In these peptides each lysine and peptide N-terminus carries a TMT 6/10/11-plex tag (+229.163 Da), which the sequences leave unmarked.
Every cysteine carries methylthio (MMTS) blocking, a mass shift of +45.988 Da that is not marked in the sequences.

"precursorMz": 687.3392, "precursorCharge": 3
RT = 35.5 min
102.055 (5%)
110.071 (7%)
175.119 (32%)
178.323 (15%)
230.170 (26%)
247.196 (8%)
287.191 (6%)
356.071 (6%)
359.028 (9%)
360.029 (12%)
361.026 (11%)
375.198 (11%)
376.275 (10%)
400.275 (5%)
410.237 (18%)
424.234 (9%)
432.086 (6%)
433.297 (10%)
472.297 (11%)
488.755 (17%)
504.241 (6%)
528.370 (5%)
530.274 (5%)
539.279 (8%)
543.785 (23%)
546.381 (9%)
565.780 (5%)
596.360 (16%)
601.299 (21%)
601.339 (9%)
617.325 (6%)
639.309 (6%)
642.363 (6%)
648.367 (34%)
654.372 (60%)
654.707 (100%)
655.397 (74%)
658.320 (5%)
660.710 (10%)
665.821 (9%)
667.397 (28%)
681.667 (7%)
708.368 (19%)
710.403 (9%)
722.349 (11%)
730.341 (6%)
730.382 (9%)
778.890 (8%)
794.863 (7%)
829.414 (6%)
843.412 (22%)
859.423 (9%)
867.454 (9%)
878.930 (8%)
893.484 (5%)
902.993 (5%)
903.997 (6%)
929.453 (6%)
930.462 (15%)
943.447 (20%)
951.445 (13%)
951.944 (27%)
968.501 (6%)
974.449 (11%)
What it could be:
- LEEEEDRGQQLQ[Deamidated]AER - very high
Theoretical neutral mass: 2059.0021 Da | Precursor mass error: -3.1 ppm | Bonds covered: 12 of 14 | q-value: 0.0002 | Protein match: Myosin-11 (Myh11, Q69ZX3) | Protein's organism: Mus musculus | Measured neutral mass: 2058.996 Da
Assigned peaks:
102.055 (5%) [imm(E)]
110.071 (7%) [unassigned]
175.119 (32%) [y_1]
178.323 (15%) [unassigned]
230.170 (26%) [cleaved tag]
247.196 (8%) [unassigned]
287.191 (6%) [unassigned]
356.071 (6%) [unassigned]
359.028 (9%) [unassigned]
360.029 (12%) [unassigned]
361.026 (11%) [unassigned]
375.198 (11%) [y_3]
376.275 (10%) [unassigned]
400.275 (5%) [unassigned]
410.237 (18%) [unassigned]
424.234 (9%) [unassigned]
432.086 (6%) [unassigned]
433.297 (10%) [unassigned]
472.297 (11%) [b_2]
488.755 (17%) [unassigned]
504.241 (6%) [y_4]
528.370 (5%) [unassigned]
530.274 (5%) [unassigned]
539.279 (8%) [unassigned]
543.785 (23%) [y_9(2+)]
546.381 (9%) [unassigned]
565.780 (5%) [b_7(2+)]
596.360 (16%) [unassigned]
601.299 (21%) [y_10(2+)]
601.339 (9%) [b_3]
617.325 (6%) [y_5]
639.309 (6%) [unassigned]
642.363 (6%) [unassigned]
648.367 (34%) [unassigned]
654.372 (60%) [unassigned]
654.707 (100%) [unassigned]
655.397 (74%) [unassigned]
658.320 (5%) [b_9(2+)]
660.710 (10%) [unassigned]
665.821 (9%) [y_11(2+)]
667.397 (28%) [unassigned]
681.667 (7%) [parent-NH3(3+)]
708.368 (19%) [unassigned]
710.403 (9%) [unassigned]
722.349 (11%) [b_10(2+)]
730.341 (6%) [y_12(2+)]
730.382 (9%) [b_4]
778.890 (8%) [b_11(2+)]
794.863 (7%) [y_13(2+)]
829.414 (6%) [unassigned]
843.412 (22%) [b_12(2+)]
859.423 (9%) [b_5]
867.454 (9%) [unassigned]
878.930 (8%) [b_13(2+)]
893.484 (5%) [unassigned]
902.993 (5%) [unassigned]
903.997 (6%) [unassigned]
929.453 (6%) [unassigned]
930.462 (15%) [y_8]
943.447 (20%) [b_14(2+)]
951.445 (13%) [unassigned]
951.944 (27%) [unassigned]
968.501 (6%) [unassigned]
974.449 (11%) [b_6]

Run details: Sample: Mus musculus. Recorded for this sample: strain: C57BL/6J; material: quadriceps muscle; extract: TiO2 phosphopeptide enrichment (acetyl-lysine flow-through); sex: female; mixed groups: young, aged, aged + Corylin, pooled reference. Proteolysis was carried out with trypsin. Instrument for these spectra: Orbitrap Fusion Lumos.